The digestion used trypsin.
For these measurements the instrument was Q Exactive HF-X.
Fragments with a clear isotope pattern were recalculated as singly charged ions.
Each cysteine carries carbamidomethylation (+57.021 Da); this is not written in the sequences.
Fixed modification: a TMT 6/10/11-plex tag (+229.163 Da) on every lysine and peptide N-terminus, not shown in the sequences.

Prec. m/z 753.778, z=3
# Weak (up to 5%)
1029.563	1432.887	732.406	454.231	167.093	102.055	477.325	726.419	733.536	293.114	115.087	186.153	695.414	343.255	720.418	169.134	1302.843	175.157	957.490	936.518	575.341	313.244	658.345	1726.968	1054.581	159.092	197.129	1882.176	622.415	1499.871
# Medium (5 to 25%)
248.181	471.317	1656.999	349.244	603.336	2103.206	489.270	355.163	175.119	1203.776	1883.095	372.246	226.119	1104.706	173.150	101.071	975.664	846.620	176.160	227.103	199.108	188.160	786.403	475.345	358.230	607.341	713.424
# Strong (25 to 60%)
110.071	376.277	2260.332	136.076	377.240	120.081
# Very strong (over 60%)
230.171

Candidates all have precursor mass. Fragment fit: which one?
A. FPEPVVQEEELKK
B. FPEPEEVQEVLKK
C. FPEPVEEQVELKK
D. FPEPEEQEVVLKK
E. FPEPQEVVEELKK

Choice E (FPEPQEVVEELKK).

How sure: almost certain, 99%
Fragment ions: y1 (376.277); y2 (733.536); y3 (846.620); y4 (975.664); y5 (1104.706); y6 (1203.776); y7 (1302.843); y10 (1656.999); y12 (1883.095); b1 (377.240); b3 (603.336); b6 (957.490); a1 (349.244); a3 (575.341); int EPQ (355.163); int PQEV (454.231); imm Q (101.071); imm E (102.055); imm F (120.081); tag ion (230.171)